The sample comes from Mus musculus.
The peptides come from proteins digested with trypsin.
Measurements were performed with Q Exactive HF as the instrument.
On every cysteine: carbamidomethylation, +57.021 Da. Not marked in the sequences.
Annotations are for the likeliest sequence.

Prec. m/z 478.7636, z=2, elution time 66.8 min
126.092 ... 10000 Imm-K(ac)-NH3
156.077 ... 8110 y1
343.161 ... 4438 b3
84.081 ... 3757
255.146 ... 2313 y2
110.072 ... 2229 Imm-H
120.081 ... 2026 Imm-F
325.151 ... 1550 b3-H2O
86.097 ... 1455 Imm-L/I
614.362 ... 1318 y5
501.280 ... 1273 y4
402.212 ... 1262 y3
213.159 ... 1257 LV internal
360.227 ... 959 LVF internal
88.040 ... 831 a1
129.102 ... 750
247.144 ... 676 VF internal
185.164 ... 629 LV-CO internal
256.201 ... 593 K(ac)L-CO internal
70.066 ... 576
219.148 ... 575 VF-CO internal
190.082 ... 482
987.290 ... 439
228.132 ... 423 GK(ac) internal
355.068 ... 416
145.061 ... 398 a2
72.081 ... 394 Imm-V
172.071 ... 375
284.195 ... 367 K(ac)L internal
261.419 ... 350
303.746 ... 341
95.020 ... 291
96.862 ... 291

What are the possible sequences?
DGK(ac)LVFVH
Posterior probability: 0.99
Could also be: -

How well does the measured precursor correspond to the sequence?
With a calculated m/z of 478.7636, the error comes to -0.1 ppm.

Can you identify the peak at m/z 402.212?
Ion: y3. m/z: 402.212. Corresponds to the last 3 residues (FVH), charge 1+.

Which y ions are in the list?
y1, y2, y3, y4 and y5.

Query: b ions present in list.
b3.